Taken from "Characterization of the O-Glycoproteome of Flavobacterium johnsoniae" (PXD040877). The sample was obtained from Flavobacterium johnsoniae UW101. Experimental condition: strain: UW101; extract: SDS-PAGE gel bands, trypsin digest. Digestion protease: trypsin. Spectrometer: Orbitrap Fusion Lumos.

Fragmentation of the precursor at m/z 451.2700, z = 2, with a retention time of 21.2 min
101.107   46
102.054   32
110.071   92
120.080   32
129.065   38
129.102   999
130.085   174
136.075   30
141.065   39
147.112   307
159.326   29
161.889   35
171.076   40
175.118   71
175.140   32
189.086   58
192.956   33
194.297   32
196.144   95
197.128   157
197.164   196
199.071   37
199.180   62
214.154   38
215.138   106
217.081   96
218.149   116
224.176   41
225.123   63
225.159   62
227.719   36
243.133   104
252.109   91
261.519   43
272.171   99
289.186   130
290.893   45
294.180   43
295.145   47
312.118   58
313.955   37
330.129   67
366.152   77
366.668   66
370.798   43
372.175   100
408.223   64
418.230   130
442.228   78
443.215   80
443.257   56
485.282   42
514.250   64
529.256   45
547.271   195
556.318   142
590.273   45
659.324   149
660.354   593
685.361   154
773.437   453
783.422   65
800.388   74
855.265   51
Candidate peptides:
  KLIEEAAK: 0.99
Formula: C40H72N10O13 | Precursor mass error: -2.9 ppm | Share of listed intensity explained: 54% | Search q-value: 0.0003 | Source protein: Transporter, hydrophobe/amphiphile efflux-1 (HAE1) family (Fjoh_4131, A5FCD3) | Neutral mass: 900.525 Da | Order taken from the database: none
Annotation: y1 147.112, y2 218.149, y3 289.186, y4 418.230, y5 547.271, y6 660.354, y7 773.437, y1-H2O 129.102, y1-NH3 130.085, y5-H2O 529.256, b2-H2O 224.176, b2-NH3 225.159, a1 101.107, int. EEA-H2O 312.118, int. EEA 330.129, int. IEE 372.175, int. IEEA 443.215, immonium E 102.054